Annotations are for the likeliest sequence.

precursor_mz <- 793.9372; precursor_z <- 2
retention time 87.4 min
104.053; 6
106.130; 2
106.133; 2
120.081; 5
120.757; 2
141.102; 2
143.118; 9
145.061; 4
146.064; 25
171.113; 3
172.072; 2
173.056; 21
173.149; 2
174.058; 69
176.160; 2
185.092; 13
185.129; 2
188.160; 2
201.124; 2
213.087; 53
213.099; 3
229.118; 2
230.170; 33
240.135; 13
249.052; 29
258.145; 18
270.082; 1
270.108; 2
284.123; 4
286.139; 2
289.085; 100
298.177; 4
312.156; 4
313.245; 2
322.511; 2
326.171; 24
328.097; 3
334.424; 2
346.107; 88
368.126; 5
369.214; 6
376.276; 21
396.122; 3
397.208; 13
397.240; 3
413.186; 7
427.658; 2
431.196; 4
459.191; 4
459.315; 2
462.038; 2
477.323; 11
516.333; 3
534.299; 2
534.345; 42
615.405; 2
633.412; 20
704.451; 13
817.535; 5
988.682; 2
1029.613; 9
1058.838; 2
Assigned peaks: 376.28 is y(1) +K(tmt) | 477.32 is y(2) +T | 534.35 is y(3) +G | 633.41 is y(4) +V | 704.45 is y(5) +A | 817.54 is y(6) +I | 1029.61 is y(8) +PD | 174.06 is b(1) +(ac)-M | 289.09 is b(2) +D | 346.11 is b(3) +G | 459.19 is b(4) +I | 459.32 is y(2)-H2O | 516.33 is y(3)-H2O | 615.41 is y(4)-H2O | 328.10 is b(3)-H2O | 146.06 is a(1) | 431.20 is a(4) | 143.12 is internal GI-CO | 145.06 is internal DG-CO | 171.11 is internal GI | 173.06 is internal DG | 185.09 is internal PD-CO | 185.13 is internal IA | 201.12 is internal DI-CO | 213.09 is internal PD | 229.12 is internal DI | 240.14 is internal VGT-H2O | 258.15 is internal VGT | 286.14 is internal DGI | 312.16 is internal VPD | 326.17 is internal PDI | 397.21 is internal PDIA | 104.05 is immonium M | 230.17 is whole tag
Sequence: (ac)-MDGIVPDIAVGTK(tmt), probability 99%
Precursor mass error: +0.6 ppm; Bond coverage: 11 of 12; Protein match: Polypyrimidine tract-binding protein 1 (PTBP1, P26599); Location: 1-13; Species: Homo sapiens

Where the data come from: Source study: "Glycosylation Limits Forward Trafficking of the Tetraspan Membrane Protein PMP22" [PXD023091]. Origin (species): Homo sapiens. Sample details: strain: HEK293; material: cell lysate; treatment: anti-myc co-immunoprecipitation (PMP22 bait); extract: anti-myc immunoprecipitate; method: TMT 6-plex, MudPIT LC-MS/MS. Protein cleavage by trypsin. Fragment ions were generated by HCD.